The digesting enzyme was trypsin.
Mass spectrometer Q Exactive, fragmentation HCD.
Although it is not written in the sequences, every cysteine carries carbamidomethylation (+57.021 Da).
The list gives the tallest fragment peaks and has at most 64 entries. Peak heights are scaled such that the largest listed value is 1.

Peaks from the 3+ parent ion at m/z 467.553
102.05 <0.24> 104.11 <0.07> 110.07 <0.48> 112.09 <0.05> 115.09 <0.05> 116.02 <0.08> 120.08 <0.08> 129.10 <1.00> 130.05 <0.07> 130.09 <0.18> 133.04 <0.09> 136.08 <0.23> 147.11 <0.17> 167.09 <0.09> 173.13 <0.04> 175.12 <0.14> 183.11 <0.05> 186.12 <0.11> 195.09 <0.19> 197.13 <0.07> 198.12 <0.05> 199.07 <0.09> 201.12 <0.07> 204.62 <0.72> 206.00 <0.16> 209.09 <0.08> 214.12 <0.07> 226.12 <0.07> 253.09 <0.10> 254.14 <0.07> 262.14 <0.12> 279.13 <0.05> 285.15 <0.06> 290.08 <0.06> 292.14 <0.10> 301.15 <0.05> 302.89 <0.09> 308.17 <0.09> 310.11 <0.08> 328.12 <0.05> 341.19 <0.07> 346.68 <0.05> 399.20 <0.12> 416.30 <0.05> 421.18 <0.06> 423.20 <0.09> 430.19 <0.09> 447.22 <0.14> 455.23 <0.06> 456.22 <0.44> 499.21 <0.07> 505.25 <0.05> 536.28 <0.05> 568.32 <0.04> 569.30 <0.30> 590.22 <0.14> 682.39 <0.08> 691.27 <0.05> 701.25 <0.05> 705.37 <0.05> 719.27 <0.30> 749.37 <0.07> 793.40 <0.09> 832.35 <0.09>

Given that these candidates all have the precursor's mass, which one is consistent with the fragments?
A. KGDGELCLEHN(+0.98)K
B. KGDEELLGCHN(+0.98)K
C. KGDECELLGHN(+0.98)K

Option C: KGDECELLGHN(+0.98)K.

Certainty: very strong
Assignments:
147.11: y1
262.14: y2
399.20: y3
456.22: y4
569.30: y5
285.15: y5^2
682.39: y6
186.12: b2
301.15: b3
430.19: b4
590.22: b5
719.27: b6
832.35: b7
129.10: y1-H2O
130.09: y1-NH3
701.25: b6-H2O
691.27: a6
308.17: int. LGH
310.11: int. GHN(+0.98)
423.20: int. LGHN(+0.98)
102.05: immonium E
110.07: immonium H
133.04: immonium C(cam)